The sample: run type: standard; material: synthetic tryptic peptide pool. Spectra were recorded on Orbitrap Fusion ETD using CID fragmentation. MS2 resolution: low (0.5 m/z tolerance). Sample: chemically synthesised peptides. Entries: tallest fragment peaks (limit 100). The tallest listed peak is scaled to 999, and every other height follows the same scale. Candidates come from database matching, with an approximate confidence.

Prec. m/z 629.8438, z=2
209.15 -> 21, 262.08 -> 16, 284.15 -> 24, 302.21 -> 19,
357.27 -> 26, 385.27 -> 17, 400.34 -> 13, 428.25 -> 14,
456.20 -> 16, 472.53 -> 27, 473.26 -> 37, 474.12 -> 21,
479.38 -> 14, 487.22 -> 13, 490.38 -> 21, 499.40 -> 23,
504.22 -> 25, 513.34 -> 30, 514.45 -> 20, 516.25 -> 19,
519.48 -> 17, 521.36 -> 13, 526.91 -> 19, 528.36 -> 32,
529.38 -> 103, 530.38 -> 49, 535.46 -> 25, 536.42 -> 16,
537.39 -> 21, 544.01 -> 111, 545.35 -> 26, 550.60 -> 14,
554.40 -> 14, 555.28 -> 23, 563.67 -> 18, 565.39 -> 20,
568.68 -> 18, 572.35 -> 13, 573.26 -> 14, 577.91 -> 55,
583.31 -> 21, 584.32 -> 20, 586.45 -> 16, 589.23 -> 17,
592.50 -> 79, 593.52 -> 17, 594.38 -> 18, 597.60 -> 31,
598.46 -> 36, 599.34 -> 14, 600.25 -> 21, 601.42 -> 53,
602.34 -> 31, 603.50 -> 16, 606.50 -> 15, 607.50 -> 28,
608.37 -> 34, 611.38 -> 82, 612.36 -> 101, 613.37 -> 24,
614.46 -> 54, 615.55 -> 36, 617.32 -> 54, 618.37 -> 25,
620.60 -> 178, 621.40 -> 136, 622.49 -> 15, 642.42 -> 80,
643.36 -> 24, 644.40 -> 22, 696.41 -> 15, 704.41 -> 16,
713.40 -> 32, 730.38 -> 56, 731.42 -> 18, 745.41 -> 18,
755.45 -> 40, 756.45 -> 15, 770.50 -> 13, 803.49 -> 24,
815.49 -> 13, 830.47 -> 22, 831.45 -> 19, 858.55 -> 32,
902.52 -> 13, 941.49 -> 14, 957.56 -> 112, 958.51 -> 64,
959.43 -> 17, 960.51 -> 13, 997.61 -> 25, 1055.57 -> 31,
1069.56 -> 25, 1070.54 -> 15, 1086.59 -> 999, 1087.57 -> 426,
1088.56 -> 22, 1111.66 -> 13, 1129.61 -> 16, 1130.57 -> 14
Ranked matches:
- FNNQILKVEPG | 99%
Modifications: none; Chemical formula: C57H91N15O17; Error: +1.0 ppm; Intensity explained: 58%; Bond coverage: 7 of 10; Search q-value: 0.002; Precursor neutral mass: 1257.673 Da; Residues the ladder does not order: F1-N2, N3-Q4, P10-G11
Peak annotations:
* 284.15 = y3-H2O
* 499.40 = y9^2+
* 504.22 = b4
* 529.38 = y5
* 530.38 = y5 isotope
* 544.01 = b9^2+
* 600.25 = b5-NH3
* 617.32 = b5
* 618.37 = b5 isotope
* 620.60 = precursor-H2O^2+
* 642.42 = y6
* 643.36 = y6 isotope
* 713.40 = b6-NH3
* 730.38 = b6
* 731.42 = b6 isotope
* 755.45 = y7
* 756.45 = y7 isotope
* 830.47 = a7
* 858.55 = b7
* 957.56 = b8
* 958.51 = b8 isotope
* 997.61 = y9
* 1069.56 = b9-NH3
* 1070.54 = b9-NH3 isotope
* 1086.59 = b9
* 1087.57 = b9 isotope